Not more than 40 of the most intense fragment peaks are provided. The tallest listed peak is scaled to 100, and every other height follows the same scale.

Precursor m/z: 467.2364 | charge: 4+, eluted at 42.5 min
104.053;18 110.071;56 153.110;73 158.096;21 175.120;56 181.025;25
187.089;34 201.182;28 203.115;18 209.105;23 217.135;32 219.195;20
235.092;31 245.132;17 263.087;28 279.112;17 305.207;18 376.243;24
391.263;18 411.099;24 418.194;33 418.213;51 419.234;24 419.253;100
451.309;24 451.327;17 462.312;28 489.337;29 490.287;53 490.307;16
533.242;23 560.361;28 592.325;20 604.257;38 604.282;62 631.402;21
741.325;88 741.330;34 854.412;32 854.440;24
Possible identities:
1. [iTRAQ8plex]-NAFMMLIHADQDR, almost certain
Molecular formula: C73[13C]7H128N23[15N]O23S2
Precursor mass error: -3.5 ppm
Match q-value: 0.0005
From protein: Coatomer subunit beta (COPB1, A0ABI7YNT6)
Position in protein: 192-204
Organism: Felis catus
Order not shown by the fragments: F3-L6, A9-D12
Assignments: 175.12 (y1), 604.26 (y5), 741.33 (y6), 854.41 (y7), 419.25 (b1), 490.29 (b2), 391.26 (a1), 104.05 (immonium M), 110.07 (immonium H)

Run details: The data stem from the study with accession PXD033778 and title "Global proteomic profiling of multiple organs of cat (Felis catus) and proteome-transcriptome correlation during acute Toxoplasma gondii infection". Species sampled: Felis catus. Experimental condition: time: 7 days post-infection. Protein digestion was performed with trypsin. The mass spectrometer used for acquisition was TripleTOF 5600.